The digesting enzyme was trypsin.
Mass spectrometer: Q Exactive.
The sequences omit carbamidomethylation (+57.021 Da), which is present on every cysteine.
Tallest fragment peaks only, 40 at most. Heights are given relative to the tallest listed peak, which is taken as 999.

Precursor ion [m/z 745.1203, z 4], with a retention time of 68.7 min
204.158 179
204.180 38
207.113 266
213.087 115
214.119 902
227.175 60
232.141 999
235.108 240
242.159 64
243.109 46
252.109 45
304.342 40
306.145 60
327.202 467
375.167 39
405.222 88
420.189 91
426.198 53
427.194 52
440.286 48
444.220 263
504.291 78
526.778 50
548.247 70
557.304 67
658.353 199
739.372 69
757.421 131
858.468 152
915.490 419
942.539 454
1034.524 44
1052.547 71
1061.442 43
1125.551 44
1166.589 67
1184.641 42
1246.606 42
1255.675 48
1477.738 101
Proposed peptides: {"NVIIWGNHSSTQYPDVNHGTVTLPDGR": "99%"}
Formula: C130H197N39O42; Calculated monoisotopic mass: 2976.4478 Da; Precursor error: +1.4 ppm; Matched intensity: 68%; Order not shown by the fragments: N1-V2, W5-Y13, P14-V16, P24-D25, G26-R27
Fragment annotation: 232.141 = y2, 444.220 = y4, 557.304 = y5, 658.353 = y6, 757.421 = y7, 858.468 = y8, 915.490 = y9, 1052.547 = y10, 526.778 = y10^2+, 1166.589 = y11, 1477.738 = y14, 739.372 = y14^2+, 214.119 = b2, 327.202 = b3, 440.286 = b4, 427.194 = y4-17, 213.087 = internal-PD, 227.175 = internal-II, 252.109 = internal-NH, 426.198 = internal-PDVN